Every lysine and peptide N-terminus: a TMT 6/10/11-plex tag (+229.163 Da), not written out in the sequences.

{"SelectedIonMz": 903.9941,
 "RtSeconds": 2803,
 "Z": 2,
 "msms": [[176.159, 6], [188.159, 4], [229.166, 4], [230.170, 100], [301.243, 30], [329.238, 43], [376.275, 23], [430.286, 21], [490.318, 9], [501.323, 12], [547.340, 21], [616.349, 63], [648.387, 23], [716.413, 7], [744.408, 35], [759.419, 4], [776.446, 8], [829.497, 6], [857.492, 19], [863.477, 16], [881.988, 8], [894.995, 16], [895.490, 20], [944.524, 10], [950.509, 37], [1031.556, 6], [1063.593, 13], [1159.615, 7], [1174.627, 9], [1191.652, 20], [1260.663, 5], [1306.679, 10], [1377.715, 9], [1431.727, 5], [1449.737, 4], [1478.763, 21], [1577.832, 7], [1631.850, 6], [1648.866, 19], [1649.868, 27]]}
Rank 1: VTADQISSQTGNK
Chance of being right: 99%
Next best: -
Mods: only the fixed ones; Matched intensity: 88%; Cleavages seen: 12 of 12; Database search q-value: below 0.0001; From protein: 2,4-dienoyl-CoA reductase [(3E)-enoyl-CoA-producing], mitochondrial (DECR1, F6YPT0); Precursor neutral mass: 1805.974 Da
Labelled peaks: 230.170 = whole tag | 301.243 = a1+ | 329.238 = b1+ | 376.275 = y1+ | 430.286 = b2+ | 490.318 = y2+ | 501.323 = b3+ | 547.340 = y3+ | 616.349 = b4+ | 648.387 = y4+ | 716.413 = a5+ | 744.408 = b5+ | 759.419 = y5-NH3+ | 776.446 = y5+ | 829.497 = a6+ | 857.492 = b6+ | 863.477 = y6+ | 894.995 = precursor-H2O++ | 895.490 = precursor-NH3++ | 944.524 = b7+ | 950.509 = y7+ | 1031.556 = b8+ | 1063.593 = y8+ | 1159.615 = b9+ | 1174.627 = y9-NH3+ | 1191.652 = y9+ | 1260.663 = b10+ | 1306.679 = y10+ | 1377.715 = y11+ | 1431.727 = b12+ | 1478.763 = y12+

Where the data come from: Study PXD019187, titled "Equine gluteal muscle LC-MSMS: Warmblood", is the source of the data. Sample source (organism): Equus caballus. The study asks which molecular changes drive myofibrillar myopathy (MFM) in Warmblood horses. Gluteus medius biopsies from 5 MFM and 4 control Warmblood horses were profiled by TMT10 quantitative proteomics alongside a separate mRNA-seq dataset. Recorded for this sample: strain: Warmblood; material: gluteus medius muscle; mixed groups: myofibrillar myopathy and control horses in one TMT10 set; extract: RIPA buffer protein extract, tryptic peptides. Protein digestion was performed with trypsin. Data acquired on Q Exactive HF.